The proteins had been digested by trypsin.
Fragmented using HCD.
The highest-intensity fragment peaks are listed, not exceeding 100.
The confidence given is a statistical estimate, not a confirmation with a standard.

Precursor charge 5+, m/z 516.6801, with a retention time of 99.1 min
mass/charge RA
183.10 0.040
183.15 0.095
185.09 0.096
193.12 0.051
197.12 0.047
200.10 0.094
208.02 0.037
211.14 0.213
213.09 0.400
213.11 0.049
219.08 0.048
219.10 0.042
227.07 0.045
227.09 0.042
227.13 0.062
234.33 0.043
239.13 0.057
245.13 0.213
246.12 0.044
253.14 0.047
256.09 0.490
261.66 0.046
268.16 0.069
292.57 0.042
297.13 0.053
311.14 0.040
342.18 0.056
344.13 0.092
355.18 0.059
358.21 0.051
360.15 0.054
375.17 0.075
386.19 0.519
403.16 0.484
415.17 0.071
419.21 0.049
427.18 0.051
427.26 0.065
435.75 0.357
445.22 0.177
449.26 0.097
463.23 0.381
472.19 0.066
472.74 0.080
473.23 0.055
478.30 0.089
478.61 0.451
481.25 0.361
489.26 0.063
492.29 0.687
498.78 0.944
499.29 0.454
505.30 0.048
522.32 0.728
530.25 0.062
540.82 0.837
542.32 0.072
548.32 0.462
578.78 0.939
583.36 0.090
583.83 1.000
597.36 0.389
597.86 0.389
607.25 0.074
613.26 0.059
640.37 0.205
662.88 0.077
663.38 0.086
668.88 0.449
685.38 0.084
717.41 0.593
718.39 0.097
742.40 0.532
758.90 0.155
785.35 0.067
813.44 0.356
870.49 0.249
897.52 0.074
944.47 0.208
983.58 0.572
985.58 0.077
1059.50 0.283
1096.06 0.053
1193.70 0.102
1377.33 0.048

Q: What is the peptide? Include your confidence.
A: LHHLQLGALPLMVPDMAGYPHIR
Match confidence: 99%

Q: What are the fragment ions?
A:
522.32,y4
261.66,y4++
685.38,y5
742.40,y6
813.44,y7
944.47,y8
472.74,y8++
1059.50,y9
530.25,y9++
578.78,y10++
386.19,y10+++
419.21,y11+++
870.49,b8
435.75,b8++
983.58,b9
492.29,b9++
540.82,b10++
1193.70,b11
597.36,b11++
662.88,b12++
505.30,y4-NH3
183.15,LP-CO internal
185.09,PD-CO internal
211.14,LP internal
213.09,PD internal
342.18,PLM internal
344.13,PDM internal
415.17,PDMA internal
472.19,PDMAG internal
597.86,b11++ iso1
663.38,b12++ iso1

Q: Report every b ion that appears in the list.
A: b8, b9, b10, b11 and b12.

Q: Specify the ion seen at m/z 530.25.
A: m/z 530.25 = y9++; the last 9 residues (DMAGYPHIR), charge 2+.

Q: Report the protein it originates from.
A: E3 ubiquitin-protein ligase Arkadia (RNF111, Q6ZNA4), residues 839 to 861.

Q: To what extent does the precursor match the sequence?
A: We calculate m/z 516.6806, so the error is -0.9 ppm.